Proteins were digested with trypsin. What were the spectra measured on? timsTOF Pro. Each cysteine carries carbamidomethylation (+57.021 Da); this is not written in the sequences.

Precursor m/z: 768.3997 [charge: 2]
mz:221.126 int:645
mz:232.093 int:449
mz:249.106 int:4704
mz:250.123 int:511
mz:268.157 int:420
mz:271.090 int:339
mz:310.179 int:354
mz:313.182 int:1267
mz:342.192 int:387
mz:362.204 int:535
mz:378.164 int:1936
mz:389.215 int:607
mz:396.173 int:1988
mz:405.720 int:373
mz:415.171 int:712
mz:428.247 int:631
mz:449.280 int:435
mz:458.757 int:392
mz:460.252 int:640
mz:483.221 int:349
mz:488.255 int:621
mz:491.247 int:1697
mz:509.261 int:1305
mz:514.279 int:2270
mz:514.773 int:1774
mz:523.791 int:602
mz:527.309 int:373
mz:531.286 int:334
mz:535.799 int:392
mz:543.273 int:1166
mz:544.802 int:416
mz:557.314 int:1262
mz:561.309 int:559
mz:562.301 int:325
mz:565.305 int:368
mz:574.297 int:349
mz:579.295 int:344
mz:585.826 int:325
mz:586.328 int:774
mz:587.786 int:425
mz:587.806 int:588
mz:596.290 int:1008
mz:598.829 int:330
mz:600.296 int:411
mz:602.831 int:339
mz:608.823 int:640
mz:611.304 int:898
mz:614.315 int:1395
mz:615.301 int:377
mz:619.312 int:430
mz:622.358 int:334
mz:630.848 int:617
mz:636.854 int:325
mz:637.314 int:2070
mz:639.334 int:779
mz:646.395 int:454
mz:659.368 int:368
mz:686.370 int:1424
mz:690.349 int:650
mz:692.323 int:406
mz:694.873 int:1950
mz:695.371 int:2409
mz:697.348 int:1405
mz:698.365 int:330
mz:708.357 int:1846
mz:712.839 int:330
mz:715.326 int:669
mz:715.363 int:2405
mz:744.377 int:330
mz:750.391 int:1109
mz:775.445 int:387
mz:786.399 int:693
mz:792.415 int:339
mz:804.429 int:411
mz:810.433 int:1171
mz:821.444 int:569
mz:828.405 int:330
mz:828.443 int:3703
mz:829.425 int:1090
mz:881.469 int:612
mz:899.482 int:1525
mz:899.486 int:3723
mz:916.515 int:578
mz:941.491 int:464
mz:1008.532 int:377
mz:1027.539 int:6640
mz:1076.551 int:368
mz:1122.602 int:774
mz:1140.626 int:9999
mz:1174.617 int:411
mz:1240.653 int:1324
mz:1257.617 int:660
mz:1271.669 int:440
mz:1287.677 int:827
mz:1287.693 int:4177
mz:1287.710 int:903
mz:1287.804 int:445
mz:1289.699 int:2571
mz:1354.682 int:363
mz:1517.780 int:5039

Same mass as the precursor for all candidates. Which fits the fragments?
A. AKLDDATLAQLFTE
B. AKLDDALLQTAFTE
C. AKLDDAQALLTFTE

It's A: AKLDDATLAQLFTE.

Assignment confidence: almost certain, 99%
Peaks accounted for:
249.106 y2
396.173 y3
509.261 y4
637.314 y5
708.357 y6
821.444 y7
428.247 b4
543.273 b5
614.315 b6
715.363 b7
828.443 b8
899.482 b9
1027.539 b10
514.279 b10²⁺
1140.626 b11
1287.693 b12
694.873 b13²⁺
378.164 y3-H2O
491.247 y4-H2O
619.312 y5-H2O
690.349 y6-H2O
697.348 b7-H2O
810.433 b8-H2O
405.720 b8-H2O²⁺
881.469 b9-H2O
1122.602 b11-H2O
562.301 b11-NH3²⁺
686.370 b13-NH3²⁺
362.204 int. LFT
389.215 int. QLF
460.252 int. AQLF
695.371 b13²⁺ 13C